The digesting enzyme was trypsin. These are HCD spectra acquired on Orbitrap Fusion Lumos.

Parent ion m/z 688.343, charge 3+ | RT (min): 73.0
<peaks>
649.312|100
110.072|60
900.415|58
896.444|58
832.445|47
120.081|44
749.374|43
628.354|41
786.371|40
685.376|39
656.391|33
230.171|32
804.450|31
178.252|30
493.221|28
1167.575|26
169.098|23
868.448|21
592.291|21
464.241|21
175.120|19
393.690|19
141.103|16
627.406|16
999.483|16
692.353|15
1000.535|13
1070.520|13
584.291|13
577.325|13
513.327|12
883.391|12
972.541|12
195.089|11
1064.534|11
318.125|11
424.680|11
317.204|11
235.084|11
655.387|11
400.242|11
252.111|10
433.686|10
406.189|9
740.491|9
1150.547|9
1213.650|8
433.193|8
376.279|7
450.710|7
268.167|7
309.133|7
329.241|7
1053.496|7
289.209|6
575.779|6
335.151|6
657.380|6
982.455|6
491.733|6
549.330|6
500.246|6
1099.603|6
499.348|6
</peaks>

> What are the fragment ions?
175.120: y1, 335.151: y2, 406.189: y3, 493.221: y4, 592.291: y5, 649.312: y6, 786.371: y7, 393.690: y7^2, 900.415: y8, 450.710: y8^2, 999.483: y9, 500.246: y9^2, 1070.520: y10, 1167.575: y11, 584.291: y11^2, 317.204: b1, 464.241: b2, 577.325: b3, 692.353: b4, 749.374: b5, 896.444: b6, 1064.534: b8, 318.125: y2-17, 883.391: y8-17, 982.455: y9-17, 491.733: y9-17^2, 1053.496: y10-17, 1150.547: y11-17, 575.779: y11-17^2, 400.242: b2-64, 513.327: b3-64, 628.354: b4-64, 685.376: b5-64, 832.445: b6-64, 1000.535: b8-64, 1099.603: b9-64, 1213.650: b10-64, 289.209: a1, 549.330: a3, 868.448: a6, 141.103: internal-PA-28, 169.098: internal-PA, 195.089: internal-HG, 252.111: internal-NH, 268.167: internal-PAV, 309.133: internal-NHG, 110.072: imm(H), 120.081: imm(F), 230.171: cleaved tag

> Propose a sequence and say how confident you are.
[+229.1629]-SM[+15.9949]LN[+0.9840]GFPAVNHGVSAC[+57.0215]R
Probability: 0.99
Runners-up: -

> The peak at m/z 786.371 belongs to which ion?
The ion y7 accounts for m/z 786.371: the last 7 residues (HGVSACR), charge 1+.

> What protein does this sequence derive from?
Glutamate mutase epsilon subunit (glmE, Q24SG9), residues 120 to 136.

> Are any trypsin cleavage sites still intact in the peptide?
Count: 0.